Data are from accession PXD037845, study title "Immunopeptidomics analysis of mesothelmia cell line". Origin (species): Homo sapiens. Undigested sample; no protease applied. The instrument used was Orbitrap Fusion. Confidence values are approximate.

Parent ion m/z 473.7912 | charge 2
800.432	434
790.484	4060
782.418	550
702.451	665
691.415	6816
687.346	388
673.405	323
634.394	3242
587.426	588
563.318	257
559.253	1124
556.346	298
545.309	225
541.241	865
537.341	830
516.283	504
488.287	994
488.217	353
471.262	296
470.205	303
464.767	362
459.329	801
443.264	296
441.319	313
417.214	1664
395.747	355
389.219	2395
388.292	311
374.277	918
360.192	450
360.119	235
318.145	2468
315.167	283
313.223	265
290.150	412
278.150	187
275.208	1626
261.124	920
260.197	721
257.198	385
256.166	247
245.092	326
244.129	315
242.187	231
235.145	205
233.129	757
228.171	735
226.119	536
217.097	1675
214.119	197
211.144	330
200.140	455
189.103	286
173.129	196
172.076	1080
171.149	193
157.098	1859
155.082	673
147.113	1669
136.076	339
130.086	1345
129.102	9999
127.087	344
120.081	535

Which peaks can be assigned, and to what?
147.113: y1
275.208: y2
374.277: y3
537.341: y4
634.394: y5
691.415: y6
790.484: y7
395.747: y7²⁺
157.098: b2
256.166: b3
130.086: y1-NH3
257.198: y2-H2O
129.102: a2
228.171: a3
127.087: int. GP-CO
155.082: int. GP
233.129: int. PY-CO
261.124: int. PY
318.145: int. GPY
360.192: int. PYV
417.214: int. VGPY
488.287: int. PYVK
136.076: immonium Y

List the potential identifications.
GVVGPYVKK
Est. probability: 99%
Lower-ranked matches: none close